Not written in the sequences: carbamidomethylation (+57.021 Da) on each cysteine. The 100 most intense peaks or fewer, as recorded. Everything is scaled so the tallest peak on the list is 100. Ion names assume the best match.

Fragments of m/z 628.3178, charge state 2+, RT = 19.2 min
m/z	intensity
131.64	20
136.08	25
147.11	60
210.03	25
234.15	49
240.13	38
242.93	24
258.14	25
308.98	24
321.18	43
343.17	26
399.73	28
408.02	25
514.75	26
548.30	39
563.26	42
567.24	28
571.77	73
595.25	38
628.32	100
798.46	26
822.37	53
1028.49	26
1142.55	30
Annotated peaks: 147.11 (y1 +K) | 234.15 (y2 +S) | 321.18 (y3 +S) | 548.30 (y5 +NI) | 798.46 (y7 +HI) | 399.73 (y7 2+) | 1028.49 (y9 +DD) | 514.75 (y9 2+) | 1142.55 (y10 +N) | 571.77 (y10 2+) | 343.17 (b3 +IND) | 595.25 (b5 +DH) | 822.37 (b7 +IN) | 563.26 (y10-NH3 2+) | 628.32 (precursor 2+)
Shortlist:
1. INDDHINISSK (prob. 0.99)
Modifications: none | Calculated mass: 1254.6204 Da | Precursor mass error: +0.5 ppm | Backbone bonds with an ion: 10 of 10 | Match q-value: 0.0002 | Measured neutral mass: 1254.621 Da | Stretches of unproven order: none

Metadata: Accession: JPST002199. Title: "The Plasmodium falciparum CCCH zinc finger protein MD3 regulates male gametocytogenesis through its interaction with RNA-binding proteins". The study asks how the CCCH zinc finger protein MD3 controls male gametocyte development in Plasmodium falciparum. Proximity labelling (BioID) of MD3 in gametocytes, followed by mass spectrometry of the biotinylated proteins, was used to map its interaction network. BioID proximity labelling in gametocytes, streptavidin enrichment of biotinylated proteins, then LC-MS/MS proteomics. The sample: organism: Plasmodium falciparum. Digestion was done with trypsin. Which fragmentation method? HCD.